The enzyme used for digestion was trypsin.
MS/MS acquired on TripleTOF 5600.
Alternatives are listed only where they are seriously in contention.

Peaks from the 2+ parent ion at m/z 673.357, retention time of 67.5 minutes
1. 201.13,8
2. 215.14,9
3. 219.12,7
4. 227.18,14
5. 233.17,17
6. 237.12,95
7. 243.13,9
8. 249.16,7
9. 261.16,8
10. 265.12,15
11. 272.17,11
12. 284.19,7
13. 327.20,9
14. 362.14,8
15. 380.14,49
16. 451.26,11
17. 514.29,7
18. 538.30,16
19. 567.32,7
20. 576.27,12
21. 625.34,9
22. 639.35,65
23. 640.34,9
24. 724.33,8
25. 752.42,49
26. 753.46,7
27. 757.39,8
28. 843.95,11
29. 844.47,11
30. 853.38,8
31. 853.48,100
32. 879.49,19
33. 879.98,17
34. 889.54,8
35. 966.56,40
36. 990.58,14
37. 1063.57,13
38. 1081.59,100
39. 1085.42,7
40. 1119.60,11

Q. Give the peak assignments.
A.
a2	237.12
b2	265.12
b3-H2O	362.14
b3	380.14
y3	451.26
y4	538.30
b5-H2O	576.27
y5	639.35
y6	752.42
y7	853.48
y8	966.56
y9-H2O	1063.57
y9	1081.59

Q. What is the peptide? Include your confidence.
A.
* TYDLTITSYLR (firm, 99%)

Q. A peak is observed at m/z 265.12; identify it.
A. It is b2 at m/z 265.12: the first 2 residues (TY), charge 1+.

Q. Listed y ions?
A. y3, y4, y5, y6, y7, y8 and y9.

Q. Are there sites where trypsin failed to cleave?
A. Count: 0.